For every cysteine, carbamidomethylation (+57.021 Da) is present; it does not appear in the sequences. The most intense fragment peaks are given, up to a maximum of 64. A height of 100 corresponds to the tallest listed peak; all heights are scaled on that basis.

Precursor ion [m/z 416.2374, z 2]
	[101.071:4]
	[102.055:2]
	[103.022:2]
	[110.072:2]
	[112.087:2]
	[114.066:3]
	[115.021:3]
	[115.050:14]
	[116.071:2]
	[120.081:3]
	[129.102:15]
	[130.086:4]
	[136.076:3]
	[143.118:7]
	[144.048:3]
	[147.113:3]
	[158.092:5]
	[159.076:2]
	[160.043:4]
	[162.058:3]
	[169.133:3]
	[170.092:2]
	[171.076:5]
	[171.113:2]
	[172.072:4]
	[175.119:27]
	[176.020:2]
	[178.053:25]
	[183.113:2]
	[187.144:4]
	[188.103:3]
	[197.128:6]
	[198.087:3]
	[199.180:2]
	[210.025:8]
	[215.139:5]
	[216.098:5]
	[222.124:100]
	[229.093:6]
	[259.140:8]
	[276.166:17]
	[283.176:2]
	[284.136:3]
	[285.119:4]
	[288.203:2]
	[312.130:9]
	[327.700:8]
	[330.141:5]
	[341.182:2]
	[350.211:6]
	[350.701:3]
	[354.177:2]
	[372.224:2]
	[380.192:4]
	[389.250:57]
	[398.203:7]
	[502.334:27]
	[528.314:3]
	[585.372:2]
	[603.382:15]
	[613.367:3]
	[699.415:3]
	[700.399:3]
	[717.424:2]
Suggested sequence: GGNTIITR (prob. 99%)
Chemical formula: C34H62N12O12
Protein's organism: Macrostomum lignano
Peak identities:
175.119  y1
276.166  y2
389.250  y3
502.334  y4
603.382  y5
717.424  y6
115.050  b2
229.093  b3
330.141  b4
158.092  y1-NH3
259.140  y2-NH3
372.224  y3-NH3
585.372  y5-H2O
699.415  y6-H2O
700.399  y6-NH3
350.211  y6-H2O 2+
350.701  y6-NH3 2+
312.130  b4-H2O
172.072  int. GN
187.144  int. TI-CO
188.103  int. NT-CO
197.128  int. TI-H2O
198.087  int. NT-H2O
215.139  int. TI
216.098  int. NT
112.087  imm R-NH3

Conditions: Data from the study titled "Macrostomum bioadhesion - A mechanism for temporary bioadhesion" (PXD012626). Derived from Macrostomum lignano. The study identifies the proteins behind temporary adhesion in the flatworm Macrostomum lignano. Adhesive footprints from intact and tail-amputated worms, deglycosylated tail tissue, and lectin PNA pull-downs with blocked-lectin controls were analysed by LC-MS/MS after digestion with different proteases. The digest was prepared with trypsin. Spectra were acquired by HCD fragmentation; the instrument was Q Exactive.